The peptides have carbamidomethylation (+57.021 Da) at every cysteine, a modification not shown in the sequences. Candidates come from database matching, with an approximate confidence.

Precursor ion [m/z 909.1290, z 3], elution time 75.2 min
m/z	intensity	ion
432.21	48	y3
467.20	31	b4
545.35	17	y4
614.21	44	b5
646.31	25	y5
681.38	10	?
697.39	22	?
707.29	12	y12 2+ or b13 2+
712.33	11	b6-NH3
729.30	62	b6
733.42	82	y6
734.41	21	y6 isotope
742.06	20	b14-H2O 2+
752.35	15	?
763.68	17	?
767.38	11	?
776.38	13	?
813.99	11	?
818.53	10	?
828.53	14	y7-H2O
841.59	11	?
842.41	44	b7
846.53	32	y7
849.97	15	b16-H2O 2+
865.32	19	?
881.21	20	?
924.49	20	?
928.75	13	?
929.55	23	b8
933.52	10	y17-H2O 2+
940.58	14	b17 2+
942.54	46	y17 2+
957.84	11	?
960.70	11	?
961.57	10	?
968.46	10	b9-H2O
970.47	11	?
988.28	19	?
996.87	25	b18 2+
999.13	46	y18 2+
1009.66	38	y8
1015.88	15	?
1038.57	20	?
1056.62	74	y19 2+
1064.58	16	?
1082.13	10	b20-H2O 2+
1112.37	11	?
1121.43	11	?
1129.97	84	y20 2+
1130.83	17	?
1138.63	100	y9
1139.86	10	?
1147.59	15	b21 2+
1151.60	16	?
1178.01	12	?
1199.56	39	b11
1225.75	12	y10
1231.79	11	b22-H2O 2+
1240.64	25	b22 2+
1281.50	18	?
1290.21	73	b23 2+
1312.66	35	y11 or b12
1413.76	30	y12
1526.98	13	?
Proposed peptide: (pyro)-QINQFDLSGNVITSSEYLSTLWVK
Posterior probability: 99%
Elemental formula: C124H189N29O40
Calculated mass: 2724.3647 Da
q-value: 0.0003
Observed mass: 2724.365 Da
Residues the ladder does not order: Q1-Q4, G9-V11, T13-S14

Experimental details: Organisms in this study: Mus musculus and Rattus norvegicus. Enzymatic digestion was performed using trypsin. Fragmentation used: CID. MS2 resolution: low (0.5 m/z tolerance).